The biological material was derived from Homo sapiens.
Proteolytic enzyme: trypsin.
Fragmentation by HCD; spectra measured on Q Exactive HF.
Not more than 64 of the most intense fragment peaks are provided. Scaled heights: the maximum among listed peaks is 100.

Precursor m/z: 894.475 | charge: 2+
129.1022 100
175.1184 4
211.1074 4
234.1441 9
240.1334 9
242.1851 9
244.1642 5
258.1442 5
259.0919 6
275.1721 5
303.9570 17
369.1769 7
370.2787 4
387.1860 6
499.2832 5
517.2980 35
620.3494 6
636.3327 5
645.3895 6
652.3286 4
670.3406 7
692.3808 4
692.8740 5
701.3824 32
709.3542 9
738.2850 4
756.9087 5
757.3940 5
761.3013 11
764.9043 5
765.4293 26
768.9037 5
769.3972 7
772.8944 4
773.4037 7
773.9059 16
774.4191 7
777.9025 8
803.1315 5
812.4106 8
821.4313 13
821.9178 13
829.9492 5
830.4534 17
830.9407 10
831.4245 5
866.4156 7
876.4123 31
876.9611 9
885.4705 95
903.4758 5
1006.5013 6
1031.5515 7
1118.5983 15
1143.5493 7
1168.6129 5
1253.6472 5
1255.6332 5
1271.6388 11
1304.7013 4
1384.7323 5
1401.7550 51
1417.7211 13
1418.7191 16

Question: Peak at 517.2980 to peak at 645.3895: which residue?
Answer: Observed difference: 128.0915. Matching residue: lysine (K). Residue mass: 128.0950.

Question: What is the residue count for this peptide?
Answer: 16 amino acid residues.

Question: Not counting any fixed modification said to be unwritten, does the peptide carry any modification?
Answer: None.

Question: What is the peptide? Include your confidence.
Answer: EEKPSVSKEEKPSVSK (firm, 99%)

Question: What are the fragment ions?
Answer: {"129.1022": "y1-H2O", "234.1441": "y2", "240.1334": "internal-EK-H2O", "258.1442": "internal-EK", "259.0919": "b2", "369.1769": "b3-H2O", "387.1860": "b3", "499.2832": "y5-H2O", "517.2980": "y5", "645.3895": "y6", "652.3286": "b6-H2O", "670.3406": "b6", "692.3808": "y13-H2O^2", "692.8740": "y13-NH3^2", "701.3824": "y13^2", "756.9087": "y14-NH3^2", "765.4293": "y14^2", "768.9037": "b14-H2O^2", "777.9025": "b14^2", "812.4106": "b15-H2O^2", "829.9492": "y15^2", "885.4705": "b8", "903.4758": "y8", "1118.5983": "y10", "1143.5493": "b10", "1271.6388": "b11", "1304.7013": "y12", "1384.7323": "y13-NH3", "1401.7550": "y13"}